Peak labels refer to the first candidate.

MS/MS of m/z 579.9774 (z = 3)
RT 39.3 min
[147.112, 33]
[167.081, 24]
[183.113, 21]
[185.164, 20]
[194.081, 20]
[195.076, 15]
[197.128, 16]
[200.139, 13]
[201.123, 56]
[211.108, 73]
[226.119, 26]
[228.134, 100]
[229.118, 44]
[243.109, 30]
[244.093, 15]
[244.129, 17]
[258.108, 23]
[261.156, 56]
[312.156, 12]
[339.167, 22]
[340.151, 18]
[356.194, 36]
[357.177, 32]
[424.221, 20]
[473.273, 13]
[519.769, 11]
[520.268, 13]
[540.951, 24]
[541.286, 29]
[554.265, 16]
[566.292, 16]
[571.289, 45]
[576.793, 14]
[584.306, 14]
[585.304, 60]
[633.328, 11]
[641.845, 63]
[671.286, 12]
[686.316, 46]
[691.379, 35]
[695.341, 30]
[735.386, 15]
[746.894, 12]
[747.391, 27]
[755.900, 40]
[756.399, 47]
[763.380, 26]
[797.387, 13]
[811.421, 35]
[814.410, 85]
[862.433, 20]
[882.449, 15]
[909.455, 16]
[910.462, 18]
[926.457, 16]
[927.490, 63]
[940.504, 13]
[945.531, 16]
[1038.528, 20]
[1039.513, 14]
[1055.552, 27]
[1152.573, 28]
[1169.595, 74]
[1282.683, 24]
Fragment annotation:
  147.112 y1
  200.139 a2
  201.123 EV-CO internal
  211.108 b2-NH3
  228.134 b2
  229.118 EV internal
  243.109 NQ internal
  244.129 y2-NH3
  258.108 QE internal
  261.156 y2
  339.167 b3-H2O
  340.151 b3-NH3
  356.194 INQ internal
  357.177 b3
  424.221 y3
  519.769 y8-NH3²⁺
  520.268 y8-NH3²⁺ iso1
  554.265 y4-NH3
  571.289 y4
  576.793 y9-NH3²⁺
  585.304 y9²⁺
  633.328 y10-NH3²⁺
  641.845 y10²⁺
  686.316 y5
  691.379 y11²⁺
  746.894 y12-H2O²⁺
  747.391 y12-NH3²⁺
  755.900 y12²⁺
  756.399 y12²⁺ iso1
  797.387 y6-NH3
  814.410 y6
  910.462 y7-NH3
  927.490 y7
  1038.528 y8-NH3
  1055.552 y8
  1152.573 y9-NH3
  1169.595 y9
  1282.683 y10
Putative IDs:
  VQEVINQIKDFYNK (99%)
Theoretical neutral mass: 1736.9097 Da; Precursor mass error: +0.4 ppm; Bond coverage: 12 of 13; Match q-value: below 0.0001

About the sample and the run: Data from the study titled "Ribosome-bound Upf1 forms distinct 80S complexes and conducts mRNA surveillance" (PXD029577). Taxon: Saccharomyces cerevisiae. Sample details: method: Orbitrap Fusion Lumos, C-terminal FLAG tag dataset. The proteins had been digested by trypsin.